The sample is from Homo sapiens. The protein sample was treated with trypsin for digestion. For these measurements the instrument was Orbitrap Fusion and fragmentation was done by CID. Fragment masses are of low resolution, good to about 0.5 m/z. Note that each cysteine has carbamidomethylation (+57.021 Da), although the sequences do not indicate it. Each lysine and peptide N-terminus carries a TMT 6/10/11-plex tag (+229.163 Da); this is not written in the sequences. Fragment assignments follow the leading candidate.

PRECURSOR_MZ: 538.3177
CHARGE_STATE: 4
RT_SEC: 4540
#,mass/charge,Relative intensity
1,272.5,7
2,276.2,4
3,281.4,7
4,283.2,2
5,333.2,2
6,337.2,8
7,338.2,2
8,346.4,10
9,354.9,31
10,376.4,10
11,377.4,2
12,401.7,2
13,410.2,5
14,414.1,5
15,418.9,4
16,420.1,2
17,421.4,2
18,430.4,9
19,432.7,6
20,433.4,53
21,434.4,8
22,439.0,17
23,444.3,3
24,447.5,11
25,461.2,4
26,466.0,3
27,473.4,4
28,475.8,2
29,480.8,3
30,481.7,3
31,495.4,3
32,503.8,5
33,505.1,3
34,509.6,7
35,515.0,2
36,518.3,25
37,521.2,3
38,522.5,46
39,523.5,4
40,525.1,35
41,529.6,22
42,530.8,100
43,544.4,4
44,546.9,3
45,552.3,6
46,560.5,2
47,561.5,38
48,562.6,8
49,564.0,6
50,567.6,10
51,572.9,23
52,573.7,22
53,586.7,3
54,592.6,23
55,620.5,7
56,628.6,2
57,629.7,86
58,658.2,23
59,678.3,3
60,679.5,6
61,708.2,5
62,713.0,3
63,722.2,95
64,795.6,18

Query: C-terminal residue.
The residue is lysine (K).

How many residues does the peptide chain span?
13 residues.

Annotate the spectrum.
- 376.4: y1 +K
- 433.4: y2 +G
- 561.5: y3 +Q
- 354.9: y4 2+ +M(+15.99)
- 447.5: y6 2+ +GQ
- 522.5: b5 2+
- 572.9: b6 2+ +T
- 629.7: b7 2+ +I
- 658.2: b8 2+ +G
- 722.2: b9 2+ +Q
- 795.6: b10 2+ +M(+15.99)
- 430.4: a2
- 377.4: y1 isotope
- 434.4: y2 isotope
- 562.6: y3 isotope

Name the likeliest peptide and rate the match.
LDKDLTIGQM(+15.99)QGK (prob. 99%)